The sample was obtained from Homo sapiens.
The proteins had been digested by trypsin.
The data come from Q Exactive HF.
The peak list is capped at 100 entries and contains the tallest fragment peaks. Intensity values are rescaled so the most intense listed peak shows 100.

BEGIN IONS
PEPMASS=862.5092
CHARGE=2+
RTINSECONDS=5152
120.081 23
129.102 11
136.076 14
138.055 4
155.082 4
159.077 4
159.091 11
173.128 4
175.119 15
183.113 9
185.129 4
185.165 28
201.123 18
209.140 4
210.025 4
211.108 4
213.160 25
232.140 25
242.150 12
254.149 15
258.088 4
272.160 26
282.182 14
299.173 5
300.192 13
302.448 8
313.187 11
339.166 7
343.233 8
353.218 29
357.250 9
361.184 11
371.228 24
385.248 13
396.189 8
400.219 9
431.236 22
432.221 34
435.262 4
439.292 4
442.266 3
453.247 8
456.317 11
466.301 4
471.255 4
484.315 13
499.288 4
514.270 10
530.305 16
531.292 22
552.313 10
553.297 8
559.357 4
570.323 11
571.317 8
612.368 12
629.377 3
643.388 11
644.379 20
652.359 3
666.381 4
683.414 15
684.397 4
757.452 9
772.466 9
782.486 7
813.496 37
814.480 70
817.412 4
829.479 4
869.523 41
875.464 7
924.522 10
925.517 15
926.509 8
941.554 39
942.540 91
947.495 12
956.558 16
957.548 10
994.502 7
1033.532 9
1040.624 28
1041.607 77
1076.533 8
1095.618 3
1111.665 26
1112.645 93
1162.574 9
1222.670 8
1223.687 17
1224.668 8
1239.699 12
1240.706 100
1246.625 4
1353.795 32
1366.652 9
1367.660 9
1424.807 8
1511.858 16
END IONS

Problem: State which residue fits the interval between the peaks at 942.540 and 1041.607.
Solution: The step is 99.067; valine (V) has residue mass 99.068 and matches it.

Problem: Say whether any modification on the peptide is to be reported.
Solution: Yes, as follows: deamidation on Q15.

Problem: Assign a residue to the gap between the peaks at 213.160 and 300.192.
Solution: The gap amounts to 87.032; the matching residue is serine (S) at residue mass 87.032.

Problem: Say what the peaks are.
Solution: 159.077 = internal SA, 173.128 = internal LS-CO, 175.119 = y1, 183.113 = internal LS-H2O, 185.129 = internal AL, 185.165 = a2, 201.123 = internal LS, 213.160 = b2, 232.140 = y2, 242.150 = internal LQ, 254.149 = internal LSA-H2O, 272.160 = internal LSA, 282.182 = b3-H2O, 299.173 = internal QAV, 300.192 = b3, 313.187 = internal ALQ, 343.233 = a4, 353.218 = b4-H2O, 361.184 = y3, 371.228 = b4, 385.248 = internal LSAL, 400.219 = internal SALQ, 432.221 = y4, 456.317 = a5, 466.301 = b5-H2O, 484.315 = b5, 514.270 = y5-NH3, 531.292 = y5, 612.368 = b6, 644.379 = y6, 666.381 = b7-NH3, 683.414 = b7, 757.452 = y7, 782.486 = b8, 814.480 = y8, 925.517 = y9-NH3, 942.540 = y9, 1041.607 = y10, 1095.618 = y11-NH3, 1112.645 = y11, 1223.687 = y12-NH3, 1240.706 = y12, 1353.795 = y13, 1511.858 = y15

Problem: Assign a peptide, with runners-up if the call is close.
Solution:
1. VLSALQAVQGLLVAQ[Deamidated]GR: 99%

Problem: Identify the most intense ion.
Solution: For m/z 1240.706, the assignment is y12: the last 12 residues (QAVQGLLVAQGR), charge 1+.